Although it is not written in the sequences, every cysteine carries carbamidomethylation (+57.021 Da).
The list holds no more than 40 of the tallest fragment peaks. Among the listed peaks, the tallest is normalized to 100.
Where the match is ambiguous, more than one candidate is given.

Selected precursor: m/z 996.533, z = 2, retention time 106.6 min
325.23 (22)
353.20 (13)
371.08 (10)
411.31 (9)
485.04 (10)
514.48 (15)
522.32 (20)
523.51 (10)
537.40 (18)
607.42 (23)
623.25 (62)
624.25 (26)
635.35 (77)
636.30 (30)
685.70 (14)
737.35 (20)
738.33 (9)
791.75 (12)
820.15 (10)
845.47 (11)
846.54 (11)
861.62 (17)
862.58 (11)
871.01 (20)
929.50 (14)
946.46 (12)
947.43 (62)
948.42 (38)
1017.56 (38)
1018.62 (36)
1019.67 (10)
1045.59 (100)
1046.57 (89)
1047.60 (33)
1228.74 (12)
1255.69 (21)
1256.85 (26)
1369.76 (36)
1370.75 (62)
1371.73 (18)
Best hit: RDIHLPITVPINPDGTFS [very strong]
Molecular formula: C90H142N24O27
Theoretical neutral mass: 1991.0476 Da
Share of listed intensity explained: 54%
Backbone bonds with an ion: 9 of 17
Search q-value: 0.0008
Protein: Vitellogenin 5 precursor (vtg5, A0A8M1N6R0)
Protein's organism: Danio rerio
Cleavage: one end was not made by the enzyme
Order not shown by the fragments: R1-H4, P6-I7, P10-I11, P13-D14, T16-S18
Identified fragments: b9 = 1045.59, b5 = 635.35, y6 = 623.25, y9 = 947.43, y9 M+1 = 948.42, b12 = 1369.76, b5 M+1 = 636.30, y6 M+1 = 624.25, a5 = 607.42, b11 = 1255.69, b4 = 522.32, y7 = 737.35, b8-NH3 = 929.50, b8 = 946.46, b7 = 845.47, b15^2+ = 820.15, b4 M+1 = 523.51, y7 M+1 = 738.33, y4 = 411.31

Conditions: Material from Danio rerio was analysed. Conditions of this sample: material: extracellular vesicles. Proteins were proteolysed with trypsin. Acquisition: HCD on LTQ Orbitrap. MS2 resolution: low (0.5 m/z tolerance).